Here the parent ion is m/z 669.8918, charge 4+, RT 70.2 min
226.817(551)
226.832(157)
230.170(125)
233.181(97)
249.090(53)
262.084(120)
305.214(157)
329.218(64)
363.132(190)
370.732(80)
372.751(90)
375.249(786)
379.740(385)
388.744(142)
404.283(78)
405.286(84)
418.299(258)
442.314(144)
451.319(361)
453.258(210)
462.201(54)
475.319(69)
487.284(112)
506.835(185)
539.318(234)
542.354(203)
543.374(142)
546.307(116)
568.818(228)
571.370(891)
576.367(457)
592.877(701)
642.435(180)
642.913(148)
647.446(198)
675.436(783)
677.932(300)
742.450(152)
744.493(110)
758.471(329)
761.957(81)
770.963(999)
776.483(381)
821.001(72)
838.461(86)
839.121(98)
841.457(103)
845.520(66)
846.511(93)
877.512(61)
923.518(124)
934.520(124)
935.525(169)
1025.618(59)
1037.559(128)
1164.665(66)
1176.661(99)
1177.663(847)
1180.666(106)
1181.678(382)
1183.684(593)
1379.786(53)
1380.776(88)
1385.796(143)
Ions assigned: 451.319: y1, 442.314: y2²⁺, 506.835: y3²⁺, 542.354: y4²⁺, 592.877: y5²⁺, 677.932: y7²⁺, 742.450: y8²⁺, 770.963: y9²⁺, 877.512: y11²⁺, 418.299: b1, 475.319: b2, 576.367: b3, 675.436: b4, 776.483: b5, 923.518: b6, 1037.559: b7, 761.957: y9-H2O²⁺, 758.471: b5-H2O, 363.132: internal TM[Oxidation]N, 462.201: internal VTM[Oxidation]N, 305.214: tag ion
Ranking:
1) [TMTpro]-IGTVTM[Oxidation]NVGEAVTAEK[TMTpro]K[TMTpro]	near certain
Precursor error: +1.2 ppm | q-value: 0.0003 | Protein: Large ribosomal subunit protein uL1 (rplA, Q6MJ04) | Residues: 140-156

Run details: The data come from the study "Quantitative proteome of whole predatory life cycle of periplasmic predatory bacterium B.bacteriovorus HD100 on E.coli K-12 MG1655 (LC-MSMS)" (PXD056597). The sample material stems from Bdellovibrio bacteriovorus HD100. Sample conditions: strain: HD100 and K-12 MG1655; material: cell pellet; genotype: wild type; medium: Ca/HEPES buffer. The proteins were cleaved with trypsin. Measured on Orbitrap Fusion Lumos.